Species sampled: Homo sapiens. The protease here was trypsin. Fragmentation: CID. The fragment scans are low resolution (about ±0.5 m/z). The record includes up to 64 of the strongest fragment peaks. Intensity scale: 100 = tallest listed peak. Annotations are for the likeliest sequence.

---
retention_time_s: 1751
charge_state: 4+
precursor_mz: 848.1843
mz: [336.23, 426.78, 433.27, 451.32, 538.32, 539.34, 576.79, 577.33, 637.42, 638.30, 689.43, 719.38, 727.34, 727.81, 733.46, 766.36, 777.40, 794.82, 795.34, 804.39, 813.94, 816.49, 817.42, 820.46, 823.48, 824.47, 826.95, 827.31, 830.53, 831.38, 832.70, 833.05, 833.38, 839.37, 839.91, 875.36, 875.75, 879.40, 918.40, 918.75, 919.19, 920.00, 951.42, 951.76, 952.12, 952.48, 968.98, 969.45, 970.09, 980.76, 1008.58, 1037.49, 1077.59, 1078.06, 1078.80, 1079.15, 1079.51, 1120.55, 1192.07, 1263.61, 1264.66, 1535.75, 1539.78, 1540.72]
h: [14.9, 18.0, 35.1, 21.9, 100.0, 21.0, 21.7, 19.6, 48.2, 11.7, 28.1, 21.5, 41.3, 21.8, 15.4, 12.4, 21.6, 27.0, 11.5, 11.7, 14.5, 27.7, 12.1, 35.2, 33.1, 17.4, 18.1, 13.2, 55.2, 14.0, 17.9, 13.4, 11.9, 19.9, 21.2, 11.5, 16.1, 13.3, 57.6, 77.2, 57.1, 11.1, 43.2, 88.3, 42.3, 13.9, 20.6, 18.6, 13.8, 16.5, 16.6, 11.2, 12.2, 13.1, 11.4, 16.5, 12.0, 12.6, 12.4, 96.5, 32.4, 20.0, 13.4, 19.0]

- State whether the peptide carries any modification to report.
  Yes, the peptide is modified: a TMTpro tag on the N-terminus, a TMTpro tag on K1 and a TMTpro tag on K25.

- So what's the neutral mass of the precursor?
  The m/z less the proton mass (1.00728), all multiplied by 4, is 3388.708 Da.

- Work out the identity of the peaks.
  426.78 b2 2+; 433.27 y1-H2O; 451.32 y1; 538.32 y2; 539.34 y2 isotope; 576.79 b5 2+; 637.42 y3; 638.30 y3 isotope; 727.34 b8 2+; 766.36 y4; 794.82 b17 3+ or y14-H2O 2+; 804.39 y14 2+ or y22 3+; 813.94 b18 3+; 823.48 y5; 824.47 y5 isotope; 833.05 b19 3+; 875.75 b21 3+; 918.75 b22 3+; 951.76 b23 3+; 968.98 y17 2+; 980.76 b24 3+ or b3; 1008.58 y8; 1037.49 b4; 1120.55 y9-NH3; 1192.07 b17 2+; 1540.72 b9

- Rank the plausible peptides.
  [TMTpro]-K[TMTpro]DQGDGEDSRSPEAATEGGAGEVSK[TMTpro] (prob. 99%)

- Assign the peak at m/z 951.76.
  m/z 951.76 is identified as b23 3+, representing the first 23 residues (KDQGDGEDSRSPEAATEGGAGEV), charge 3+.

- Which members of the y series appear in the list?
  y1, y2, y3, y4, y5, y8 and y17.

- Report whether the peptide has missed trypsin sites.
  Uncut after K1 and R10; total 2.